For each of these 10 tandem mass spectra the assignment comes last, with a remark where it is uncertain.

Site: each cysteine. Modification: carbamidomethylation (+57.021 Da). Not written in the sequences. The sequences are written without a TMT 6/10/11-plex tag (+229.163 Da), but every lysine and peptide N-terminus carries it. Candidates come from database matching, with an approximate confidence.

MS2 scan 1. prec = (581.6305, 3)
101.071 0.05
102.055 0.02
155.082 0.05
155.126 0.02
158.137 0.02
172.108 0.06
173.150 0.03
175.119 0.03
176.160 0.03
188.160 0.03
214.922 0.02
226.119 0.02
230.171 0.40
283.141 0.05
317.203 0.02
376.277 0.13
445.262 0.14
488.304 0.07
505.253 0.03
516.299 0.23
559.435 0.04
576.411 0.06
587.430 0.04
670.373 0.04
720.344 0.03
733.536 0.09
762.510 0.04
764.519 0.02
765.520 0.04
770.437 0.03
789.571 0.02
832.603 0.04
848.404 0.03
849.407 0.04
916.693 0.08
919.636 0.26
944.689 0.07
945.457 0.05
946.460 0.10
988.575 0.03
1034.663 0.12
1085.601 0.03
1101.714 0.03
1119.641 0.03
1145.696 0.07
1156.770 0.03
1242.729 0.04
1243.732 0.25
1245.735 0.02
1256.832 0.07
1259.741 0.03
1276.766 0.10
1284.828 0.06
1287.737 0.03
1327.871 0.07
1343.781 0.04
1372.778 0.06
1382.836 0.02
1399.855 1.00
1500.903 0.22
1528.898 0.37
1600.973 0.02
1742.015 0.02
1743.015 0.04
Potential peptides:
* SQAPGQPGASQWGSR	highly likely, 90%
Interpreted peaks:
101.071 0.05 = imm(Q)
102.055 0.02 = ?
155.082 0.05 = ?
155.126 0.02 = ?
158.137 0.02 = ?
172.108 0.06 = ?
173.150 0.03 = ?
175.119 0.03 = y1
176.160 0.03 = ?
188.160 0.03 = ?
214.922 0.02 = ?
226.119 0.02 = ?
230.171 0.40 = intact tag
283.141 0.05 = ?
317.203 0.02 = b1
376.277 0.13 = ?
445.262 0.14 = b2
488.304 0.07 = a3
505.253 0.03 = y4
516.299 0.23 = b3
559.435 0.04 = ?
576.411 0.06 = ?
587.430 0.04 = ?
670.373 0.04 = b5
720.344 0.03 = y6
733.536 0.09 = ?
762.510 0.04 = ?
764.519 0.02 = ?
765.520 0.04 = ?
770.437 0.03 = ?
789.571 0.02 = ?
832.603 0.04 = ?
848.404 0.03 = y8
849.407 0.04 = ?
916.693 0.08 = ?
919.636 0.26 = ?
944.689 0.07 = ?
945.457 0.05 = y9
946.460 0.10 = ?
988.575 0.03 = ?
1034.663 0.12 = ?
1085.601 0.03 = ?
1101.714 0.03 = ?
1119.641 0.03 = ?
1145.696 0.07 = ?
1156.770 0.03 = ?
1242.729 0.04 = ?
1243.732 0.25 = ?
1245.735 0.02 = ?
1256.832 0.07 = ?
1259.741 0.03 = ?
1276.766 0.10 = ?
1284.828 0.06 = ?
1287.737 0.03 = ?
1327.871 0.07 = ?
1343.781 0.04 = ?
1372.778 0.06 = ?
1382.836 0.02 = ?
1399.855 1.00 = ?
1500.903 0.22 = ?
1528.898 0.37 = ?
1600.973 0.02 = ?
1742.015 0.02 = ?
1743.015 0.04 = ?

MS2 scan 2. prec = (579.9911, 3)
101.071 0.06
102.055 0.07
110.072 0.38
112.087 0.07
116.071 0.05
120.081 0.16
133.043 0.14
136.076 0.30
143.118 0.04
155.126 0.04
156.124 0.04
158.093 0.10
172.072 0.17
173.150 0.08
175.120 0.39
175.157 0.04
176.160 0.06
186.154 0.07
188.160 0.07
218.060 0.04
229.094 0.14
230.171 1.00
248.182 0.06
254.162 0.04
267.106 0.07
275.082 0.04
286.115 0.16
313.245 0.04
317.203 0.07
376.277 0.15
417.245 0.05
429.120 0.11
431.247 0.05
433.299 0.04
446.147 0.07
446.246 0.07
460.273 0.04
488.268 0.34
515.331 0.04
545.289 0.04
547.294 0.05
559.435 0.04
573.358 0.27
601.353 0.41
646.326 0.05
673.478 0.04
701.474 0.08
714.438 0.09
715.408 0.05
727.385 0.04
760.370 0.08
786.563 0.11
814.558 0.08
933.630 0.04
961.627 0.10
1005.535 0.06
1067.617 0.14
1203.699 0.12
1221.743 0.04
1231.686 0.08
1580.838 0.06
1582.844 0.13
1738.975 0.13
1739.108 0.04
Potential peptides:
* SETYKYLYGR	almost certain, 99%
Interpreted peaks:
101.071 0.06 = ?
102.055 0.07 = imm(E)
110.072 0.38 = ?
112.087 0.07 = imm(R-NH3)
116.071 0.05 = ?
120.081 0.16 = ?
133.043 0.14 = ?
136.076 0.30 = imm(Y)
143.118 0.04 = ?
155.126 0.04 = ?
156.124 0.04 = ?
158.093 0.10 = y1-NH3
172.072 0.17 = ?
173.150 0.08 = ?
175.120 0.39 = y1
175.157 0.04 = ?
176.160 0.06 = ?
186.154 0.07 = ?
188.160 0.07 = ?
218.060 0.04 = ?
229.094 0.14 = ?
230.171 1.00 = intact tag
248.182 0.06 = ?
254.162 0.04 = ?
267.106 0.07 = ?
275.082 0.04 = ?
286.115 0.16 = ?
313.245 0.04 = ?
317.203 0.07 = b1
376.277 0.15 = ?
417.245 0.05 = ?
429.120 0.11 = ?
431.247 0.05 = ?
433.299 0.04 = ?
446.147 0.07 = ?
446.246 0.07 = b2
460.273 0.04 = ?
488.268 0.34 = ?
515.331 0.04 = ?
545.289 0.04 = ?
547.294 0.05 = b3
559.435 0.04 = ?
573.358 0.27 = ?
601.353 0.41 = ?
646.326 0.05 = ?
673.478 0.04 = ?
701.474 0.08 = ?
714.438 0.09 = ?
715.408 0.05 = ?
727.385 0.04 = ?
760.370 0.08 = ?
786.563 0.11 = ?
814.558 0.08 = ?
933.630 0.04 = ?
961.627 0.10 = ?
1005.535 0.06 = ?
1067.617 0.14 = b5
1203.699 0.12 = ?
1221.743 0.04 = ?
1231.686 0.08 = ?
1580.838 0.06 = ?
1582.844 0.13 = ?
1738.975 0.13 = ?
1739.108 0.04 = ?

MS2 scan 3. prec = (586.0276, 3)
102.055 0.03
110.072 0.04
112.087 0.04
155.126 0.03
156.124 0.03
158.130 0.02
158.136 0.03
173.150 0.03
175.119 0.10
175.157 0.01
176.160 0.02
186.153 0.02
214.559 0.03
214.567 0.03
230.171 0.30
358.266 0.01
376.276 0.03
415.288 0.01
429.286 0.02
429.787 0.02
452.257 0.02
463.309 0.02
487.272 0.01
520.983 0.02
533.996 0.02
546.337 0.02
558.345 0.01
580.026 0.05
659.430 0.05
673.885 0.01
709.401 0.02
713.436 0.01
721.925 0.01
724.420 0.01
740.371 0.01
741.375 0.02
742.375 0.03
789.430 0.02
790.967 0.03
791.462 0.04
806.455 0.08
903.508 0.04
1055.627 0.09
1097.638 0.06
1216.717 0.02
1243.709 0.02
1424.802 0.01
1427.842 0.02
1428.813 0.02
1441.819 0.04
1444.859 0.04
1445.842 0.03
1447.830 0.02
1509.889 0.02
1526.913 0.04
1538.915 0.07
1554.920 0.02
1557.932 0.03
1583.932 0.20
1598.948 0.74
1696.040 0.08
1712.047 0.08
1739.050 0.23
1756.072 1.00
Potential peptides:
* TKGTSSFGKR	about even, 60%
Interpreted peaks:
102.055 0.03 = ?
110.072 0.04 = ?
112.087 0.04 = imm(R-NH3)
155.126 0.03 = ?
156.124 0.03 = ?
158.130 0.02 = ?
158.136 0.03 = ?
173.150 0.03 = ?
175.119 0.10 = y1
175.157 0.01 = ?
176.160 0.02 = ?
186.153 0.02 = ?
214.559 0.03 = ?
214.567 0.03 = ?
230.171 0.30 = intact tag
358.266 0.01 = ?
376.276 0.03 = ?
415.288 0.01 = ?
429.286 0.02 = ?
429.787 0.02 = ?
452.257 0.02 = ?
463.309 0.02 = ?
487.272 0.01 = ?
520.983 0.02 = ?
533.996 0.02 = ?
546.337 0.02 = ?
558.345 0.01 = ?
580.026 0.05 = p-H2O³⁺
659.430 0.05 = ?
673.885 0.01 = ?
709.401 0.02 = ?
713.436 0.01 = y9²⁺
721.925 0.01 = ?
724.420 0.01 = ?
740.371 0.01 = ?
741.375 0.02 = ?
742.375 0.03 = ?
789.430 0.02 = ?
790.967 0.03 = ?
791.462 0.04 = ?
806.455 0.08 = ?
903.508 0.04 = ?
1055.627 0.09 = ?
1097.638 0.06 = ?
1216.717 0.02 = ?
1243.709 0.02 = ?
1424.802 0.01 = ?
1427.842 0.02 = ?
1428.813 0.02 = ?
1441.819 0.04 = ?
1444.859 0.04 = ?
1445.842 0.03 = ?
1447.830 0.02 = ?
1509.889 0.02 = ?
1526.913 0.04 = ?
1538.915 0.07 = ?
1554.920 0.02 = ?
1557.932 0.03 = ?
1583.932 0.20 = ?
1598.948 0.74 = ?
1696.040 0.08 = ?
1712.047 0.08 = ?
1739.050 0.23 = ?
1756.072 1.00 = p

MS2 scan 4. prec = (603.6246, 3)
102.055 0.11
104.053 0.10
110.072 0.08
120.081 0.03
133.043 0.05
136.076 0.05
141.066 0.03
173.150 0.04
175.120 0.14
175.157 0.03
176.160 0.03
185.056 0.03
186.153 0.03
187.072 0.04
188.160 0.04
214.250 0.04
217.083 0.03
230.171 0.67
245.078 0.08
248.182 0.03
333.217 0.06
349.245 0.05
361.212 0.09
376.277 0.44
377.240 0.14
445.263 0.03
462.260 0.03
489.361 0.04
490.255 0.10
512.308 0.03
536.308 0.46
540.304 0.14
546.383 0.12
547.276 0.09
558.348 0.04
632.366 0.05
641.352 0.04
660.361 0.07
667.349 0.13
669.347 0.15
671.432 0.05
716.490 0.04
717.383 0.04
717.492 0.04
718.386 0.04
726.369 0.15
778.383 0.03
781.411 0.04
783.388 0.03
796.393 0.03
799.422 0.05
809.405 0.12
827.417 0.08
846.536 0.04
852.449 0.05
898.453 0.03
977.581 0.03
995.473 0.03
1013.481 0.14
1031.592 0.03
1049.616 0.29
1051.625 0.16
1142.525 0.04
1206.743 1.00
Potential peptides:
* FYEGTADEMCK	almost certain, 99%
Interpreted peaks:
102.055 0.11 = imm(E)
104.053 0.10 = imm(M)
110.072 0.08 = ?
120.081 0.03 = imm(F)
133.043 0.05 = imm(C(cam))
136.076 0.05 = imm(Y)
141.066 0.03 = ?
173.150 0.04 = ?
175.120 0.14 = ?
175.157 0.03 = ?
176.160 0.03 = ?
185.056 0.03 = ?
186.153 0.03 = ?
187.072 0.04 = ?
188.160 0.04 = ?
214.250 0.04 = ?
217.083 0.03 = ?
230.171 0.67 = intact tag
245.078 0.08 = ?
248.182 0.03 = ?
333.217 0.06 = ?
349.245 0.05 = a1
361.212 0.09 = ?
376.277 0.44 = y1
377.240 0.14 = b1
445.263 0.03 = ?
462.260 0.03 = ?
489.361 0.04 = ?
490.255 0.10 = ?
512.308 0.03 = a2
536.308 0.46 = y2
540.304 0.14 = b2
546.383 0.12 = ?
547.276 0.09 = ?
558.348 0.04 = ?
632.366 0.05 = ?
641.352 0.04 = a3
660.361 0.07 = ?
667.349 0.13 = y3
669.347 0.15 = b3
671.432 0.05 = ?
716.490 0.04 = ?
717.383 0.04 = ?
717.492 0.04 = ?
718.386 0.04 = ?
726.369 0.15 = b4
778.383 0.03 = y4-H2O
781.411 0.04 = ?
783.388 0.03 = ?
796.393 0.03 = y4
799.422 0.05 = a5
809.405 0.12 = b5-H2O
827.417 0.08 = b5
846.536 0.04 = ?
852.449 0.05 = ?
898.453 0.03 = b6
977.581 0.03 = ?
995.473 0.03 = b7-H2O
1013.481 0.14 = b7
1031.592 0.03 = ?
1049.616 0.29 = ?
1051.625 0.16 = ?
1142.525 0.04 = b8
1206.743 1.00 = ?

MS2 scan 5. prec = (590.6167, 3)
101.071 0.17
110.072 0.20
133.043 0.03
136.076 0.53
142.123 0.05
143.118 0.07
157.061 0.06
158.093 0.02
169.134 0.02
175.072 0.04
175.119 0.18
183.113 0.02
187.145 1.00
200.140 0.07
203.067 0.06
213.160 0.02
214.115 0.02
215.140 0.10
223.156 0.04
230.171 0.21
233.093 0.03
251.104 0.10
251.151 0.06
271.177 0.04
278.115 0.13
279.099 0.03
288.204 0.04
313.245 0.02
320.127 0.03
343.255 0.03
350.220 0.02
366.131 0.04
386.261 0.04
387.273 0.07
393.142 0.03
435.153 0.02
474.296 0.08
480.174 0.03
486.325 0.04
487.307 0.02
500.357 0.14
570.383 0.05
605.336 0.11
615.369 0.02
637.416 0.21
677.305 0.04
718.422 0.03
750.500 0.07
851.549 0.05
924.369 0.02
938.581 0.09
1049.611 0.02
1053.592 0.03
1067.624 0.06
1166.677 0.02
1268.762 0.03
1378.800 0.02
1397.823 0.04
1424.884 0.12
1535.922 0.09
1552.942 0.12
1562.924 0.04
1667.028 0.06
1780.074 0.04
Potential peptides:
* LMMLQSCSGPTCR	highly likely, 90%
Interpreted peaks:
101.071 0.17 = imm(Q)
110.072 0.20 = ?
133.043 0.03 = imm(C(cam))
136.076 0.53 = ?
142.123 0.05 = ?
143.118 0.07 = ?
157.061 0.06 = ?
158.093 0.02 = y1-NH3
169.134 0.02 = ?
175.072 0.04 = ?
175.119 0.18 = y1
183.113 0.02 = ?
187.145 1.00 = ?
200.140 0.07 = ?
203.067 0.06 = ?
213.160 0.02 = ?
214.115 0.02 = ?
215.140 0.10 = ?
223.156 0.04 = ?
230.171 0.21 = intact tag
233.093 0.03 = ?
251.104 0.10 = ?
251.151 0.06 = ?
271.177 0.04 = ?
278.115 0.13 = ?
279.099 0.03 = ?
288.204 0.04 = ?
313.245 0.02 = ?
320.127 0.03 = ?
343.255 0.03 = b1
350.220 0.02 = ?
366.131 0.04 = ?
386.261 0.04 = ?
387.273 0.07 = ?
393.142 0.03 = ?
435.153 0.02 = ?
474.296 0.08 = b2
480.174 0.03 = ?
486.325 0.04 = ?
487.307 0.02 = ?
500.357 0.14 = ?
570.383 0.05 = ?
605.336 0.11 = b3
615.369 0.02 = ?
637.416 0.21 = ?
677.305 0.04 = y6
718.422 0.03 = b4
750.500 0.07 = ?
851.549 0.05 = ?
924.369 0.02 = y8
938.581 0.09 = ?
1049.611 0.02 = ?
1053.592 0.03 = ?
1067.624 0.06 = ?
1166.677 0.02 = ?
1268.762 0.03 = ?
1378.800 0.02 = ?
1397.823 0.04 = ?
1424.884 0.12 = ?
1535.922 0.09 = ?
1552.942 0.12 = ?
1562.924 0.04 = ?
1667.028 0.06 = ?
1780.074 0.04 = ?

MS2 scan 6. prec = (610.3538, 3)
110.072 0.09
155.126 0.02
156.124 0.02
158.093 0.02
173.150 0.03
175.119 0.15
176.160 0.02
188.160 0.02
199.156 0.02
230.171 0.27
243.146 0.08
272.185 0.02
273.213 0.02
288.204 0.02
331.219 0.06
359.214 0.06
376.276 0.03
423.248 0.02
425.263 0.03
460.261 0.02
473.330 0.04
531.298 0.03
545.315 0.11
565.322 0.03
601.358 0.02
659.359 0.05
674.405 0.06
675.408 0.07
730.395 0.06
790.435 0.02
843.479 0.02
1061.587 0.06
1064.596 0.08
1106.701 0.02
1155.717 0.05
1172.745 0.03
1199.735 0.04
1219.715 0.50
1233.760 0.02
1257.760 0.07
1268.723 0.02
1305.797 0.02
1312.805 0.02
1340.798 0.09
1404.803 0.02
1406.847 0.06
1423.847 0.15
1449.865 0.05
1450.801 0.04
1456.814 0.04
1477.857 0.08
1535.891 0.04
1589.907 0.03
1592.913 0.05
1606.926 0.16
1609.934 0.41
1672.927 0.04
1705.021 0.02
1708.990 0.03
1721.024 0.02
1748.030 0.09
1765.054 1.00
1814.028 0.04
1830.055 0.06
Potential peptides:
* ETAQAIKGM(ox)HIR	highly likely, 90%
Interpreted peaks:
110.072 0.09 = imm(H)
155.126 0.02 = ?
156.124 0.02 = ?
158.093 0.02 = y1-NH3
173.150 0.03 = ?
175.119 0.15 = y1
176.160 0.02 = ?
188.160 0.02 = ?
199.156 0.02 = ?
230.171 0.27 = intact tag
243.146 0.08 = ?
272.185 0.02 = ?
273.213 0.02 = ?
288.204 0.02 = y2
331.219 0.06 = a1
359.214 0.06 = b1
376.276 0.03 = ?
423.248 0.02 = ?
425.263 0.03 = y3
460.261 0.02 = b2
473.330 0.04 = ?
531.298 0.03 = b3
545.315 0.11 = ?
565.322 0.03 = y5-CH4SO
601.358 0.02 = ?
659.359 0.05 = b4
674.405 0.06 = ?
675.408 0.07 = ?
730.395 0.06 = b5
790.435 0.02 = ?
843.479 0.02 = b6
1061.587 0.06 = ?
1064.596 0.08 = ?
1106.701 0.02 = y8-CH4SO
1155.717 0.05 = ?
1172.745 0.03 = ?
1199.735 0.04 = ?
1219.715 0.50 = ?
1233.760 0.02 = ?
1257.760 0.07 = b8
1268.723 0.02 = ?
1305.797 0.02 = y10-CH4SO
1312.805 0.02 = ?
1340.798 0.09 = b9-CH4SO
1404.803 0.02 = b9
1406.847 0.06 = y11-CH4SO
1423.847 0.15 = ?
1449.865 0.05 = ?
1450.801 0.04 = ?
1456.814 0.04 = ?
1477.857 0.08 = b10-CH4SO
1535.891 0.04 = ?
1589.907 0.03 = ?
1592.913 0.05 = ?
1606.926 0.16 = ?
1609.934 0.41 = ?
1672.927 0.04 = ?
1705.021 0.02 = ?
1708.990 0.03 = ?
1721.024 0.02 = ?
1748.030 0.09 = ?
1765.054 1.00 = ?
1814.028 0.04 = ?
1830.055 0.06 = ?

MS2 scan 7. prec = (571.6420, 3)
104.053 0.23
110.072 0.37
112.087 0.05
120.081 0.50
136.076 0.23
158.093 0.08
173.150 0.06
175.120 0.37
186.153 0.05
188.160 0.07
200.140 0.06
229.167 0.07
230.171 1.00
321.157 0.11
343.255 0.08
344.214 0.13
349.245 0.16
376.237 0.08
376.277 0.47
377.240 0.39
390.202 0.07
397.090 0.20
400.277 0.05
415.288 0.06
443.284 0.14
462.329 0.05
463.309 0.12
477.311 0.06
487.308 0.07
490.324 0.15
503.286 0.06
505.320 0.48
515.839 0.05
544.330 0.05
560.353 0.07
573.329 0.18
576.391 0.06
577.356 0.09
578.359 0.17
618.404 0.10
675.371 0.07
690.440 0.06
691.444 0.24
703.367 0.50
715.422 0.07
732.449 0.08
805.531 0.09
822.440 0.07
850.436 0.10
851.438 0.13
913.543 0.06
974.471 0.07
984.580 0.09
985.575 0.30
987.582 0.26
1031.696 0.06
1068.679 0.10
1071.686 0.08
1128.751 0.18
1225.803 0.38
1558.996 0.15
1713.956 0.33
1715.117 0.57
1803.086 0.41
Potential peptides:
* NVEMFMNIEK	almost certain, 99%
Interpreted peaks:
104.053 0.23 = imm(M)
110.072 0.37 = ?
112.087 0.05 = ?
120.081 0.50 = imm(F)
136.076 0.23 = ?
158.093 0.08 = ?
173.150 0.06 = ?
175.120 0.37 = ?
186.153 0.05 = ?
188.160 0.07 = ?
200.140 0.06 = ?
229.167 0.07 = ?
230.171 1.00 = intact tag
321.157 0.11 = ?
343.255 0.08 = ?
344.214 0.13 = b1
349.245 0.16 = ?
376.237 0.08 = ?
376.277 0.47 = y1
377.240 0.39 = ?
390.202 0.07 = ?
397.090 0.20 = ?
400.277 0.05 = ?
415.288 0.06 = a2
443.284 0.14 = b2
462.329 0.05 = ?
463.309 0.12 = ?
477.311 0.06 = ?
487.308 0.07 = y2-H2O
490.324 0.15 = ?
503.286 0.06 = ?
505.320 0.48 = y2
515.839 0.05 = ?
544.330 0.05 = a3
560.353 0.07 = ?
573.329 0.18 = ?
576.391 0.06 = ?
577.356 0.09 = ?
578.359 0.17 = ?
618.404 0.10 = y3
675.371 0.07 = a4
690.440 0.06 = ?
691.444 0.24 = ?
703.367 0.50 = b4
715.422 0.07 = y4-NH3
732.449 0.08 = y4
805.531 0.09 = ?
822.440 0.07 = a5
850.436 0.10 = b5
851.438 0.13 = ?
913.543 0.06 = ?
974.471 0.07 = ?
984.580 0.09 = ?
985.575 0.30 = ?
987.582 0.26 = ?
1031.696 0.06 = ?
1068.679 0.10 = ?
1071.686 0.08 = ?
1128.751 0.18 = ?
1225.803 0.38 = ?
1558.996 0.15 = ?
1713.956 0.33 = ?
1715.117 0.57 = ?
1803.086 0.41 = ?

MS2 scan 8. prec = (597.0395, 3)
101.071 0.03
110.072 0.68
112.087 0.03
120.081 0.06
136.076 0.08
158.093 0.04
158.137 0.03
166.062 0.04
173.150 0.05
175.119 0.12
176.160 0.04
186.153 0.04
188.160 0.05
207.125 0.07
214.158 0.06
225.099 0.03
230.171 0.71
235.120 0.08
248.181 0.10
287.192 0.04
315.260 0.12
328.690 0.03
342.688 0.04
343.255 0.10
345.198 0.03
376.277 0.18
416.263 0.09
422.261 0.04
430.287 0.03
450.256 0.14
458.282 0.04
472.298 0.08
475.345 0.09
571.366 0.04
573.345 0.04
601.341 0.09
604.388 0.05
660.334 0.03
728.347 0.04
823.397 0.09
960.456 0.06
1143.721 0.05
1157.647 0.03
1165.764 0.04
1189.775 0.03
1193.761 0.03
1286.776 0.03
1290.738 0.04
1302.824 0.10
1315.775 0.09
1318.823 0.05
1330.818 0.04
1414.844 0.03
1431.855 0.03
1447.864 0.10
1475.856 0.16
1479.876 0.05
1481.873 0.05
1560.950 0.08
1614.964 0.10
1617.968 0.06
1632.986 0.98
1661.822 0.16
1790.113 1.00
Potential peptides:
* IEELNKEVK	highly likely, 90%
Interpreted peaks:
101.071 0.03 = ?
110.072 0.68 = ?
112.087 0.03 = ?
120.081 0.06 = ?
136.076 0.08 = ?
158.093 0.04 = ?
158.137 0.03 = ?
166.062 0.04 = ?
173.150 0.05 = ?
175.119 0.12 = ?
176.160 0.04 = ?
186.153 0.04 = ?
188.160 0.05 = ?
207.125 0.07 = ?
214.158 0.06 = ?
225.099 0.03 = ?
230.171 0.71 = intact tag
235.120 0.08 = ?
248.181 0.10 = ?
287.192 0.04 = ?
315.260 0.12 = a1
328.690 0.03 = ?
342.688 0.04 = ?
343.255 0.10 = b1
345.198 0.03 = ?
376.277 0.18 = y1
416.263 0.09 = ?
422.261 0.04 = ?
430.287 0.03 = ?
450.256 0.14 = ?
458.282 0.04 = ?
472.298 0.08 = b2
475.345 0.09 = y2
571.366 0.04 = ?
573.345 0.04 = a3
601.341 0.09 = b3
604.388 0.05 = y3
660.334 0.03 = ?
728.347 0.04 = ?
823.397 0.09 = ?
960.456 0.06 = ?
1143.721 0.05 = ?
1157.647 0.03 = ?
1165.764 0.04 = ?
1189.775 0.03 = ?
1193.761 0.03 = ?
1286.776 0.03 = ?
1290.738 0.04 = ?
1302.824 0.10 = ?
1315.775 0.09 = ?
1318.823 0.05 = ?
1330.818 0.04 = ?
1414.844 0.03 = ?
1431.855 0.03 = ?
1447.864 0.10 = ?
1475.856 0.16 = ?
1479.876 0.05 = ?
1481.873 0.05 = ?
1560.950 0.08 = ?
1614.964 0.10 = ?
1617.968 0.06 = ?
1632.986 0.98 = ?
1661.822 0.16 = ?
1790.113 1.00 = ?

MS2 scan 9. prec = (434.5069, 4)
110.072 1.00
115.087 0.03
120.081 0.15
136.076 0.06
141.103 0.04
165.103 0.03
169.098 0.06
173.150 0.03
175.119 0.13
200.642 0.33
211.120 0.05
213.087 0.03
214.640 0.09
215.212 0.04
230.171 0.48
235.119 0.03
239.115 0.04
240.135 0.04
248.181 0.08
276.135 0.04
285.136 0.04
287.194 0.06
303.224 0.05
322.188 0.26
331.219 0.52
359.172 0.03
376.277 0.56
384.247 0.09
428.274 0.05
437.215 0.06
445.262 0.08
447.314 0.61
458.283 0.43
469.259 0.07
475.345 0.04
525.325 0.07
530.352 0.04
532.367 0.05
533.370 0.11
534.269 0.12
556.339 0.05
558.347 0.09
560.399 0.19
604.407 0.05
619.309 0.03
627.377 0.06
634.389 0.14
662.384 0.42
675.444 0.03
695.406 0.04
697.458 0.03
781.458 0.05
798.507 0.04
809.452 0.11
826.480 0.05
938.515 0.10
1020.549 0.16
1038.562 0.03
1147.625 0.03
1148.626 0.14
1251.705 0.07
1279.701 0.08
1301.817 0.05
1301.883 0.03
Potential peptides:
* TPPHFQTHLAK	almost certain, 99%
Interpreted peaks:
110.072 1.00 = imm(H)
115.087 0.03 = ?
120.081 0.15 = imm(F)
136.076 0.06 = ?
141.103 0.04 = ?
165.103 0.03 = ?
169.098 0.06 = ?
173.150 0.03 = ?
175.119 0.13 = ?
200.642 0.33 = ?
211.120 0.05 = internal TH-CO
213.087 0.03 = ?
214.640 0.09 = ?
215.212 0.04 = ?
230.171 0.48 = intact tag
235.119 0.03 = internal PH
239.115 0.04 = internal TH
240.135 0.04 = ?
248.181 0.08 = ?
276.135 0.04 = internal FQ
285.136 0.04 = internal HF
287.194 0.06 = ?
303.224 0.05 = a1
322.188 0.26 = internal HLA
331.219 0.52 = b1
359.172 0.03 = ?
376.277 0.56 = y1
384.247 0.09 = ?
428.274 0.05 = b2
437.215 0.06 = ?
445.262 0.08 = ?
447.314 0.61 = y2
458.283 0.43 = ?
469.259 0.07 = b6²⁺
475.345 0.04 = ?
525.325 0.07 = b3
530.352 0.04 = ?
532.367 0.05 = ?
533.370 0.11 = ?
534.269 0.12 = ?
556.339 0.05 = ?
558.347 0.09 = ?
560.399 0.19 = y3
604.407 0.05 = ?
619.309 0.03 = ?
627.377 0.06 = ?
634.389 0.14 = a4
662.384 0.42 = b4
675.444 0.03 = ?
695.406 0.04 = ?
697.458 0.03 = y4
781.458 0.05 = a5
798.507 0.04 = y5
809.452 0.11 = b5
826.480 0.05 = ?
938.515 0.10 = ?
1020.549 0.16 = b7-H2O
1038.562 0.03 = b7
1147.625 0.03 = ?
1148.626 0.14 = ?
1251.705 0.07 = ?
1279.701 0.08 = ?
1301.817 0.05 = ?
1301.883 0.03 = ?

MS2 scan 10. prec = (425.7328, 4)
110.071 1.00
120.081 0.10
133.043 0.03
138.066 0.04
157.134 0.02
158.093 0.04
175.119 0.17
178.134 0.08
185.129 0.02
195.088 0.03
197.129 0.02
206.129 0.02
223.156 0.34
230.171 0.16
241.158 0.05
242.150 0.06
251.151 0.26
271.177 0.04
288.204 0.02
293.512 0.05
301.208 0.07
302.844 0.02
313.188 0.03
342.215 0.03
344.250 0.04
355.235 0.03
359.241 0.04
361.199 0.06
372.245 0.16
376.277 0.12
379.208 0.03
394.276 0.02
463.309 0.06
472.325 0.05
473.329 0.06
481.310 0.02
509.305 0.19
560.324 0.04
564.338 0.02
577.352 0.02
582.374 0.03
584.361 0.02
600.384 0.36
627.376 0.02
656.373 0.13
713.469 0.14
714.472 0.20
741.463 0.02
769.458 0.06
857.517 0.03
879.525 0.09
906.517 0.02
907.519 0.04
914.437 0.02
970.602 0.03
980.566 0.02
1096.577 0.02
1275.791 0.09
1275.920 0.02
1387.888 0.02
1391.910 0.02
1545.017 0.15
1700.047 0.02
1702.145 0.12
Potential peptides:
* AAHFLHGCNSK	almost certain, 99%
Interpreted peaks:
110.071 1.00 = imm(H)
120.081 0.10 = imm(F)
133.043 0.03 = imm(C(cam))
138.066 0.04 = ?
157.134 0.02 = ?
158.093 0.04 = ?
175.119 0.17 = ?
178.134 0.08 = ?
185.129 0.02 = ?
195.088 0.03 = internal HG
197.129 0.02 = ?
206.129 0.02 = ?
223.156 0.34 = y2-H2O²⁺
230.171 0.16 = intact tag
241.158 0.05 = ?
242.150 0.06 = ?
251.151 0.26 = internal LH
271.177 0.04 = ?
288.204 0.02 = ?
293.512 0.05 = ?
301.208 0.07 = b1
302.844 0.02 = b6³⁺
313.188 0.03 = ?
342.215 0.03 = ?
344.250 0.04 = a2
355.235 0.03 = ?
359.241 0.04 = ?
361.199 0.06 = ?
372.245 0.16 = b2
376.277 0.12 = y1
379.208 0.03 = ?
394.276 0.02 = ?
463.309 0.06 = y2
472.325 0.05 = ?
473.329 0.06 = ?
481.310 0.02 = a3
509.305 0.19 = b3
560.324 0.04 = y3-NH3
564.338 0.02 = ?
577.352 0.02 = y3
582.374 0.03 = ?
584.361 0.02 = ?
600.384 0.36 = ?
627.376 0.02 = ?
656.373 0.13 = b4
713.469 0.14 = ?
714.472 0.20 = ?
741.463 0.02 = a5
769.458 0.06 = b5
857.517 0.03 = ?
879.525 0.09 = ?
906.517 0.02 = b6
907.519 0.04 = ?
914.437 0.02 = y6-NH3
970.602 0.03 = ?
980.566 0.02 = ?
1096.577 0.02 = ?
1275.791 0.09 = ?
1275.920 0.02 = ?
1387.888 0.02 = ?
1391.910 0.02 = ?
1545.017 0.15 = ?
1700.047 0.02 = ?
1702.145 0.12 = ?

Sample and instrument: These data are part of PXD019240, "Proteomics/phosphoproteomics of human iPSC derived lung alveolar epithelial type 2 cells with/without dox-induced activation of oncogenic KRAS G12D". Organism(s): Homo sapiens. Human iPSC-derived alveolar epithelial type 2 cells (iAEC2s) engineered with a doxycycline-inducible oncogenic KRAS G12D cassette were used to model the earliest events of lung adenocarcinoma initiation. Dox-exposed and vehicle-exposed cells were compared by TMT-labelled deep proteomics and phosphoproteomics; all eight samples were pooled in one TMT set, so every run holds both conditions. Protease: trypsin. Acquired on Q Exactive HF-X. Processing: isotope clusters collapsed and converted to charge 1; other peaks left as measured.